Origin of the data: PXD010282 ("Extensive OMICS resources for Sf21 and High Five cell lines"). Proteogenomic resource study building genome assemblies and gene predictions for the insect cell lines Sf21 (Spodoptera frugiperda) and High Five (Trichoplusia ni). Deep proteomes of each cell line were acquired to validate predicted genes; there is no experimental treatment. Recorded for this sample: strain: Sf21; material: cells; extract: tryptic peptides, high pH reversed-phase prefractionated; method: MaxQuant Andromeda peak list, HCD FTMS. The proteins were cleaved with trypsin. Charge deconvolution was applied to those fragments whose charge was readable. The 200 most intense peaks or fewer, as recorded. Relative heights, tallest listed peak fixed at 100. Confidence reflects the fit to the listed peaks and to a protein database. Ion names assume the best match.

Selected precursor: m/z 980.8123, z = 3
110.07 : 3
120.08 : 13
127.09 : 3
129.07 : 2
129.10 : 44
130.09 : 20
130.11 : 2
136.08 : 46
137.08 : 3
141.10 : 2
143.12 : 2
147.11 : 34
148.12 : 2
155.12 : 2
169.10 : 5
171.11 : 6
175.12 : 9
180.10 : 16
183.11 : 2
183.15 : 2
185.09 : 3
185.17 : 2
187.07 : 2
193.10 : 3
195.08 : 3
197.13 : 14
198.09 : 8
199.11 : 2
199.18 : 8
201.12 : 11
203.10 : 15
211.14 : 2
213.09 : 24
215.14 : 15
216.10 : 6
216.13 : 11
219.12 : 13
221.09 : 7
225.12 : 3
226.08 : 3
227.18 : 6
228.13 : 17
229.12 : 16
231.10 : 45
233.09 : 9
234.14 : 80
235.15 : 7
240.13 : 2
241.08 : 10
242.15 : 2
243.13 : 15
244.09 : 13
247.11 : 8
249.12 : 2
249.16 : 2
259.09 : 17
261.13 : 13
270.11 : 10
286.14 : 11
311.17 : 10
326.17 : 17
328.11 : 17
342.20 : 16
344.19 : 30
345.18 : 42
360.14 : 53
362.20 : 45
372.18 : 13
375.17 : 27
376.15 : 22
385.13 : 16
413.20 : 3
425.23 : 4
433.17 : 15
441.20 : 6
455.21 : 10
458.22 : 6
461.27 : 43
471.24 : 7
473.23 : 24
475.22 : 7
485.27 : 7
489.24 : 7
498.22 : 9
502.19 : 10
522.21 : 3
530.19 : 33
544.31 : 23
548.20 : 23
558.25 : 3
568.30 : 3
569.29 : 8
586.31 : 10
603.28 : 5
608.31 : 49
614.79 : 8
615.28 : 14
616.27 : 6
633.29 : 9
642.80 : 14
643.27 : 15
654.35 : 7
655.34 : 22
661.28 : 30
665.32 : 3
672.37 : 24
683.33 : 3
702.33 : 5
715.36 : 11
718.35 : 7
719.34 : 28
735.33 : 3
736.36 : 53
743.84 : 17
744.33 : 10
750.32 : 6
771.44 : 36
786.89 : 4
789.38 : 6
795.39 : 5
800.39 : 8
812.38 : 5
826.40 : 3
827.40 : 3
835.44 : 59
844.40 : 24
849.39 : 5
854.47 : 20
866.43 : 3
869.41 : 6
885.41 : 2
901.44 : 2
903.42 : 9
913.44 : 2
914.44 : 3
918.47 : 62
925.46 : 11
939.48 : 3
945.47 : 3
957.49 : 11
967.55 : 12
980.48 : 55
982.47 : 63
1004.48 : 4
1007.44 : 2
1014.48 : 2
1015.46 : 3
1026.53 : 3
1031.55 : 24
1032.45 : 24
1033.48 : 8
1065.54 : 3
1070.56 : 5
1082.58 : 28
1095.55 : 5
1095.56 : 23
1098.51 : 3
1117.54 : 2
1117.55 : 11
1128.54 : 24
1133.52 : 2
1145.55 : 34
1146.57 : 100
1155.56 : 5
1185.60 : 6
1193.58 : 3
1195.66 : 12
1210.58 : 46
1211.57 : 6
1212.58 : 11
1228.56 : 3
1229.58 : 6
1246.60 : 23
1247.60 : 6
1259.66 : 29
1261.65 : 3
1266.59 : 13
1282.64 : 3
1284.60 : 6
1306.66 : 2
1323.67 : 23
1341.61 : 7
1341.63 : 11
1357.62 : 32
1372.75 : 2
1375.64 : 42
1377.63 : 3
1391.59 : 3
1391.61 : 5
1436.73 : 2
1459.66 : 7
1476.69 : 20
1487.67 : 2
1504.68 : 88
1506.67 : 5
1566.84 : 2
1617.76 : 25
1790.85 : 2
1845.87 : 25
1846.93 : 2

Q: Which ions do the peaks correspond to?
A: y1-H2O+ = 129.10, y1-NH3+ = 130.09, y1-H2O+ isotope = 130.11, Imm-Y = 136.08, Imm-Y isotope = 137.08, y1+ = 147.11, y1+ isotope = 148.12, PD-CO internal = 185.09, a2+ = 193.10, IT-H2O internal = 197.13, QS-H2O internal = 198.09, LL-CO internal = 199.18, DI-CO internal = 201.12, TE-CO internal = 203.10, PD internal = 213.09, IT internal = 215.14, QS internal = 216.10, y2-H2O+ = 216.13, M(+15.99)V-CO internal = 219.12, b2+ = 221.09, EI-H2O internal = 225.12, NE-H2O internal = 226.08, LL internal = 227.18, VQ internal = 228.13, DI internal = 229.12, TE internal = 231.10, y2+ = 234.14, y2+ isotope = 235.15, EE-H2O internal = 241.08, EI internal = 243.13, NE internal = 244.09, M(+15.99)V internal = 247.11, EE internal = 259.09, LM(+15.99) internal = 261.13, GPD internal = 270.11, PDD internal = 328.11, LLD internal = 342.20, y3-H2O+ = 344.19, y3-NH3+ = 345.18, TEE internal = 360.14, y3+ = 362.20, M(+15.99)VQ internal = 375.17, DLM(+15.99) internal = 376.15, GPDD internal = 385.13, b4+ = 433.17, PDDI internal = 441.20, y4+ = 461.27, ELLD internal = 471.24, EITE internal = 473.23, DLM(+15.99)V internal = 475.22, IKNE internal = 485.27, LDLM(+15.99) internal = 489.24, M(+15.99)VQM(+15.99) internal = 522.21, b5-H2O+ = 530.19, y5-CH4SO+ = 544.31, b5+ = 548.20, y5+ = 608.31, b11-H2O++ = 614.79, b11-NH3++ = 615.28, a6+ = 633.29, b6-H2O+ = 643.27, b6+ = 661.28, y6-CH4SO+ = 672.37, y6-H2O+ = 718.35, y6-NH3+ = 719.34, y6+ = 736.36, b13-H2O++ = 743.84, b13-NH3++ = 744.33, y7-CH4SO+ = 771.44, b7+ = 789.38, y7+ = 835.44, b8-H2O+ = 885.41, b8+ = 903.42, b16-H2O++ = 914.44, y8-CH4SO+ = 918.47, y8+ = 982.47, y9-CH4SO+ = 1031.55, y9+ = 1095.56, a10+ = 1117.55, b10+ = 1145.55, y10+ = 1210.58, b11-NH3+ = 1229.58, b11+ = 1246.60, b11+ isotope = 1247.60, y11-CH4SO+ = 1259.66, y11+ = 1323.67, b12-H2O+ = 1357.62, y12-CH4SO+ = 1372.75, b12+ = 1375.64, a13+ = 1476.69, b13+ = 1504.68, b14+ = 1617.76, b16+ = 1845.87

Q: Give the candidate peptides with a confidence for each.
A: {"YGPDDIKNEITEELLDLM(+15.99)VQM(+15.99)VQSK": "98%"}